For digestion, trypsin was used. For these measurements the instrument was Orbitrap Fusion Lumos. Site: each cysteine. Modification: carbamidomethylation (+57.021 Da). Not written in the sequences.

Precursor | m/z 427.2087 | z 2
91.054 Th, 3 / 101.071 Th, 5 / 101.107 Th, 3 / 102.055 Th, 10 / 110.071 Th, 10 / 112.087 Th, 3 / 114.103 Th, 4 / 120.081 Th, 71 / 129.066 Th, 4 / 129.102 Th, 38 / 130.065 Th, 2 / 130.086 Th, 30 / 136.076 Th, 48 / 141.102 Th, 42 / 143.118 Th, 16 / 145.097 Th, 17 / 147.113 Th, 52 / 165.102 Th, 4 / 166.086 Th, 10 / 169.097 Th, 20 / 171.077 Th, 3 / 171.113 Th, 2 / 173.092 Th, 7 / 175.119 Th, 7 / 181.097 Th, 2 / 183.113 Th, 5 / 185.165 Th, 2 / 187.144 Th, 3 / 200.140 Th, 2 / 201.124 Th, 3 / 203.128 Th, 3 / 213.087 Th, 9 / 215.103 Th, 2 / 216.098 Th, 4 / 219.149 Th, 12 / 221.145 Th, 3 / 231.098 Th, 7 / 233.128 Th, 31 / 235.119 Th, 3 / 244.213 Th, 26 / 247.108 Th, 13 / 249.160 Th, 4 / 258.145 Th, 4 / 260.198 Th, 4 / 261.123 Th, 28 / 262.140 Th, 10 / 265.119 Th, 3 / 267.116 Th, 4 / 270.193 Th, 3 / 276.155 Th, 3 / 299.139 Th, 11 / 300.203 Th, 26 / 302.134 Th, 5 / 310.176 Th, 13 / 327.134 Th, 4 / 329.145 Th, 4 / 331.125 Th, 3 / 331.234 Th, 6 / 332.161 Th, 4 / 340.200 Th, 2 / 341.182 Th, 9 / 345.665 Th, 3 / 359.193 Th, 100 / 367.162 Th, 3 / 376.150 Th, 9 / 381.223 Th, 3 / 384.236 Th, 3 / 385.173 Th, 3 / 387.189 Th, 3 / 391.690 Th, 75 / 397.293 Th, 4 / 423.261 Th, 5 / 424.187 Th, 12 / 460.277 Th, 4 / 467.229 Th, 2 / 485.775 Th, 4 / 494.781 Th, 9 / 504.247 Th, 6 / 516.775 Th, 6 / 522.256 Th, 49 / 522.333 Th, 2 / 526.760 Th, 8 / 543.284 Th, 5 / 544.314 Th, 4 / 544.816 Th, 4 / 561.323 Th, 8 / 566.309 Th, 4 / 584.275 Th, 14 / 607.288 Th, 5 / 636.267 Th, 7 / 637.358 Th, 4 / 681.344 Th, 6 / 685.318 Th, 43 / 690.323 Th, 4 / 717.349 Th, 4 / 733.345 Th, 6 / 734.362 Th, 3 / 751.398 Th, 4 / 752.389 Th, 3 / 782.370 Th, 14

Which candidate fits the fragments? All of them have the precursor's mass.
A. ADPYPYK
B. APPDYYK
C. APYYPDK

(C)
The b and y ion matches total 4 for A, 6 for B and 9 for C.

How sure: very strong
Identified fragments:
ion	m/z
y1	147.113
y2	262.140
y3	359.193
y4	522.256
y5	685.318
y6	782.370
y6++	391.690
b2	169.097
b3	332.161
y1-H2O	129.102
y1-NH3	130.086
y3-H2O	341.182
y4-H2O	504.247
a2	141.102
int. PD	213.087
int. PY-CO	233.128
int. PY	261.123
int. YY-CO	299.139
int. YY	327.134
int. YPD	376.150
int. PYY	424.187
int. PYYPD	636.267
K immonium	101.107
Y immonium	136.076
Further peaks fit a co-eluting peptide: TNDVIYK, charge 2, m/z 426.73; its peaks: b2 216.098, y2 310.176, b3 331.125, y3 423.261, y5 637.358, y6 751.398